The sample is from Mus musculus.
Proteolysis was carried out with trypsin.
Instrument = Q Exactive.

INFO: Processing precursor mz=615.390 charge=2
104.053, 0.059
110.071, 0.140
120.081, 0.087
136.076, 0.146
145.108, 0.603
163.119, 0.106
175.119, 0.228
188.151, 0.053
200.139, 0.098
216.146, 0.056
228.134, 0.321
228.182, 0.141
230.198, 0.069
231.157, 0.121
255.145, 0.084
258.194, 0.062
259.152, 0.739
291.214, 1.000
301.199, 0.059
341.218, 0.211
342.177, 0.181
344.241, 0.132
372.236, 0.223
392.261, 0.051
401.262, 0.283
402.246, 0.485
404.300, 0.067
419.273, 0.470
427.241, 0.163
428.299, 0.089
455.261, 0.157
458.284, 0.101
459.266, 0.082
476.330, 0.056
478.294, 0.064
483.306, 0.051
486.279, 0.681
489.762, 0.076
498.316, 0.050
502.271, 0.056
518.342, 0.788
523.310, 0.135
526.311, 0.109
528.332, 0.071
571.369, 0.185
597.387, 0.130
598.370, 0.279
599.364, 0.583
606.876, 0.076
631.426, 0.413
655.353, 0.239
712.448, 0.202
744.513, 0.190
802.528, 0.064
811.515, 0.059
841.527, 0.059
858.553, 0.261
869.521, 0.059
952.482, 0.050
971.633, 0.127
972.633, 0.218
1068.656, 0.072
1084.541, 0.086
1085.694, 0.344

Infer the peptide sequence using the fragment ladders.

Precursor m/z 615.390 at 2+ works out to 1228.765 Da neutral mass.

y series, read from the C-terminus, beginning at water plus a proton (19.018):
y1 291.214: +272.196 = K(+144.10)
y2 419.273: +128.059 = Q
y3 518.342: +99.069 = V
y4 631.426: +113.084 = L/I
y5 744.513: +113.087 = L/I
y6 858.553: +114.040 = N
y7 971.633: +113.080 = L/I
Going from the last y ion to the whole peptide (MH+): 258.14 = N with the terminal +144.10

b series (read from the N-terminus; start 1.007, a proton):
b1 259.152: +258.145 = N with the terminal +144.10
b2 372.236: +113.084 = L/I
b3 486.279: +114.043 = N
b4 599.364: +113.085 = L/I
b5 712.448: +113.084 = L/I
b6 811.515: +99.067 = V
Difference between MH+ less water and the last b ion: 400.25 = a gap consistent with K(+144.10) + Q

The peptide assignment is (itraq4)-NINLIVQK(itraq4), for which the calculated mass is 1228.775 Da. Note that the steps do not separate L from I.

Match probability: 90%
Peaks accounted for:
whole tag: 145.108
int. IN-CO: 200.139
int. IN: 228.134
a1: 231.157
b1: 259.152
y1: 291.214
int. INL: 341.218
a2: 344.241
b2: 372.236
y2-H2O: 401.262
y2-NH3: 402.246
y2: 419.273
a3: 458.284
b3: 486.279
y3: 518.342
a4: 571.369
b4: 599.364
precursor-NH3++: 606.876
y4: 631.426
b5: 712.448
y5: 744.513
b6: 811.515
y6-NH3: 841.527
y6: 858.553
y7: 971.633